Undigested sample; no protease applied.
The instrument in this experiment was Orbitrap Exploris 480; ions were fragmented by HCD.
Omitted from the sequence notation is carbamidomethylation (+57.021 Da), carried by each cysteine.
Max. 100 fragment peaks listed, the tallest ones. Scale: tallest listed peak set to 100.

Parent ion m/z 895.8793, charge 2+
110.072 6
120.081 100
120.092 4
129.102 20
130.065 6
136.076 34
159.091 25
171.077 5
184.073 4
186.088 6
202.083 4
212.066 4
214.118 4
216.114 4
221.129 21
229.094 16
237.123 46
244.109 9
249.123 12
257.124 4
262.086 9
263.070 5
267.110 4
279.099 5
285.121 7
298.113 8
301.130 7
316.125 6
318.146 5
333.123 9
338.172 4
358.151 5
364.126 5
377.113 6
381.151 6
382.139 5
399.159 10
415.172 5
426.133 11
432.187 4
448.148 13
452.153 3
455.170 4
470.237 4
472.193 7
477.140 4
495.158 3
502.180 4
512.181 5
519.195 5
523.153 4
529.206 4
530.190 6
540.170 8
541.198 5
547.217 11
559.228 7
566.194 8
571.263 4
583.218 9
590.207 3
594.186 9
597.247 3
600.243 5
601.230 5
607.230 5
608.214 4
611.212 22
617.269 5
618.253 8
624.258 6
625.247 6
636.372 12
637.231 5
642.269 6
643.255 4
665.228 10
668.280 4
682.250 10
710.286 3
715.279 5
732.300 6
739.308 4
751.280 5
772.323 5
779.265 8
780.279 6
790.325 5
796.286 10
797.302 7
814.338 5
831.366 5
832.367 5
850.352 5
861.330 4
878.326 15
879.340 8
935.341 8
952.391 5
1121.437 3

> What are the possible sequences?
YDM[Oxidation]NAANVGWNNSTFA 99%

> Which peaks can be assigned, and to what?
237.123 y(2), 338.172 y(3), 279.099 b(2), 426.133 b(3), 540.170 b(4), 611.212 b(5), 682.250 b(6), 796.286 b(7), 952.391 b(9), 523.153 b(4)-NH3, 547.217 b(5)-CH4SO, 594.186 b(5)-NH3, 618.253 b(6)-CH4SO, 665.228 b(6)-NH3, 779.265 b(7)-NH3, 831.366 b(8)-CH4SO, 878.326 b(8)-NH3, 935.341 b(9)-NH3, 1121.437 b(10)-NH3, 512.181 a(4), 583.218 a(5), 184.073 internal-NS-H2O, 186.088 internal-NA, 202.083 internal-NS, 214.118 internal-NV, 216.114 internal-GW-CO, 221.129 internal-TF-CO, 229.094 internal-NN, 244.109 internal-GW, 249.123 internal-TF, 257.124 internal-NAA, 262.086 internal-M[Oxidation]N, 263.070 internal-DM[Oxidation], 298.113 internal-NNS-H2O, 301.130 internal-WN, 316.125 internal-NNS, 333.123 internal-M[Oxidation]NA, 358.151 internal-GWN, 377.113 internal-DM[Oxidation]N, 415.172 internal-WNN, 448.148 internal-DM[Oxidation]NA, 472.193 internal-GWNN, 120.081 imm F, 136.076 imm Y, 159.091 imm W, 832.367 b(8)-CH4SO M+1

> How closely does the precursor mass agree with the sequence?
Computed m/z 895.8756, giving +4.2 ppm error.

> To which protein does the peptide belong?
Macrophage migration inhibitory factor (MIF, P14174), residues 100 to 115.

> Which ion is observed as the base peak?
The m/z 120.081 peak is imm F, meaning the immonium ion of phenylalanine.